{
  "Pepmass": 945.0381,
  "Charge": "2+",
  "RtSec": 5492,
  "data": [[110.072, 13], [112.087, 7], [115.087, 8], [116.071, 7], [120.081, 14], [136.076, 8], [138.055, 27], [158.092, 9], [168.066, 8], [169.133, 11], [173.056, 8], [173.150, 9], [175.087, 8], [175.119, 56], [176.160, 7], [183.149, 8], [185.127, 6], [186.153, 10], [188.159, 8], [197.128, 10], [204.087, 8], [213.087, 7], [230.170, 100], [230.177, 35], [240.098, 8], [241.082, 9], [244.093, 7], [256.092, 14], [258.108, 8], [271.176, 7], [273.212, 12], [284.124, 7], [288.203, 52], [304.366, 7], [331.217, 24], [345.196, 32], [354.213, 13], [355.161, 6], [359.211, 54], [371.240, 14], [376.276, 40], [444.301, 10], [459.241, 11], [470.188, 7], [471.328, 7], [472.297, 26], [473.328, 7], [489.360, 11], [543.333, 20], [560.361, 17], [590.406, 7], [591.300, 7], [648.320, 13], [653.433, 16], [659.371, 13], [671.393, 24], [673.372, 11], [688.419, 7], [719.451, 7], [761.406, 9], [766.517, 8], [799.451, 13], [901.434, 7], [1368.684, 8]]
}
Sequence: [+229.1629]-ELAQQIEEETIK[+229.1629]
ID confidence: confident, 99%
Modifications: a TMT 6/10/11-plex tag on the N-terminus and a TMT 6/10/11-plex tag on K12
Elemental formula: C77[13C]8H143N17[15N]2O28
Calculated monoisotopic mass: 1888.0559 Da
Mass error: +3.0 ppm
Explained intensity: 35%
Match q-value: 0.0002
Source protein: Probable ATP-dependent RNA helicase DDX23 (DDX23, Q9BUQ8)
Location: 479-490
Taxon: Homo sapiens
Precursor neutral mass: 1888.062 Da
Residues whose order the peaks leave open: I6-E8
Assigned peaks:
376.276  y(1)
489.360  y(2)
590.406  y(3)
719.451  y(4)
359.211  b(1)
472.297  b(2)
543.333  b(3)
671.393  b(4)
799.451  b(5)
331.217  a(1)
444.301  a(2)
230.170  whole tag

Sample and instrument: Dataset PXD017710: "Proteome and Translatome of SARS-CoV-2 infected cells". The biological source of the sample is Homo sapiens. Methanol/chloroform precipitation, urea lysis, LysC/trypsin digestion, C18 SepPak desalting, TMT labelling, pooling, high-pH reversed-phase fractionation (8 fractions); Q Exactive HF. Sample conditions: run type: fraction series; material: cells; fraction: 1. Enzyme used for proteolysis: trypsin. The measurements used Q Exactive HF as the mass spectrometer and HCD for fragmentation.